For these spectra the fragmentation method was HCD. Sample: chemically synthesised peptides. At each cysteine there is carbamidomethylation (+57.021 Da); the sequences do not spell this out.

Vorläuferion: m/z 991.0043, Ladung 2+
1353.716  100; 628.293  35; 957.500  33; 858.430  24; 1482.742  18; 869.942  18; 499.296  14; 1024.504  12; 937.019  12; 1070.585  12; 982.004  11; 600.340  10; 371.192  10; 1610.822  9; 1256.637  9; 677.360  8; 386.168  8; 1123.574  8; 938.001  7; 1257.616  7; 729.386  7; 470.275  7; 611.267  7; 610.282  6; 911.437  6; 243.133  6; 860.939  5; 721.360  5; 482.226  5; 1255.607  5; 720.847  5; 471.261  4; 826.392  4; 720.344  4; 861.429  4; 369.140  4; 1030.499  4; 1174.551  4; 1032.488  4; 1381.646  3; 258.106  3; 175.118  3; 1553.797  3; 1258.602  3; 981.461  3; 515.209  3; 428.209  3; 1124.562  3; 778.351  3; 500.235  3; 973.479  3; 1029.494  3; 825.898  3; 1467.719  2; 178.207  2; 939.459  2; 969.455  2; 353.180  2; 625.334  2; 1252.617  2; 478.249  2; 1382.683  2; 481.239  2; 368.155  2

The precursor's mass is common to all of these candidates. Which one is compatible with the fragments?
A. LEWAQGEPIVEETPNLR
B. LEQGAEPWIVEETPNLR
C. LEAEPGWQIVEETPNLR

LEQGAEPWIVEETPNLR, option B.

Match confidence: confident, 99%
Fragment ions: 175.118: y1 | 243.133: b2 | 258.106: int EQ | 353.180: b3-H2O | 371.192: b3 | 386.168: int EQGA | 428.209: b4 | 481.239: b5-H2O | 482.226: b5-NH3 | 499.296: y4 | 600.340: y5 | 610.282: b6-H2O | 611.267: b6-NH3 | 625.334: int PWIVE | 628.293: b6 | 677.360: y11(2+) | 729.386: y6 | 858.430: y7 | 860.939: y15-H2O(2+) | 861.429: y15-NH3(2+) | 869.942: y15(2+) | 911.437: b8 | 957.500: y8 | 982.004: precursor-H2O(2+) | 1024.504: b9 | 1070.585: y9 | 1123.574: b10 | 1252.617: b11 | 1353.716: y11 | 1381.646: b12 | 1482.742: y12 | 1553.797: y13 | 1610.822: y14